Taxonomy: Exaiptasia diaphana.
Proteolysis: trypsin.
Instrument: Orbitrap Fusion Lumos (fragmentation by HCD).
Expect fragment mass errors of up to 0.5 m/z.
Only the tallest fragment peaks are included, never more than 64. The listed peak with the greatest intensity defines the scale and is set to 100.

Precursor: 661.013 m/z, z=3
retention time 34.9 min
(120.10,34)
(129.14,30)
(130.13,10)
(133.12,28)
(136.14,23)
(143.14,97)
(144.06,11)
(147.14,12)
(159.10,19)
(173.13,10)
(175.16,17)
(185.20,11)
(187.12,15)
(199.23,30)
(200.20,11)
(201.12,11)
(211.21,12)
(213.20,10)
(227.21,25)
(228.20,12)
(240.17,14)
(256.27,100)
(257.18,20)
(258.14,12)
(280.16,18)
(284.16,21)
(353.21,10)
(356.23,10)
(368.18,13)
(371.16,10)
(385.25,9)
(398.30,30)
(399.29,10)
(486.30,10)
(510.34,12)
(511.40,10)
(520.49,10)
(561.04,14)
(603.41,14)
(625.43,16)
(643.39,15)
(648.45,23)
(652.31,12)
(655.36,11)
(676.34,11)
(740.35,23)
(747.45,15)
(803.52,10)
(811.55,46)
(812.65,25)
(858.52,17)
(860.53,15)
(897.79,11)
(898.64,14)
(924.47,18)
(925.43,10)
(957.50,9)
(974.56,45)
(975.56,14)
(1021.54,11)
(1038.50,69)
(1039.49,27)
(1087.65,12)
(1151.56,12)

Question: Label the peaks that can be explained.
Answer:
175.16: y1 +R
201.12: y3++ +IL
603.41: y5 +DS
740.35: y6 +H
811.55: y13++
187.12: b2 +DA
747.45: b13++
240.17: b3-H2O
159.10: a2
655.36: precursor-H2O+++
136.14: imm Y

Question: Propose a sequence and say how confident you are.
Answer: DAATPRPQLQYHDSILR
Conf.: confident, 99%

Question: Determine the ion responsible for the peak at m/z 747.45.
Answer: The peak at m/z 747.45 is the ion b13++, which here means the first 13 residues (DAATPRPQLQYHD), charge 2+.

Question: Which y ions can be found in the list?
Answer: y1, y3, y5, y6 and y13.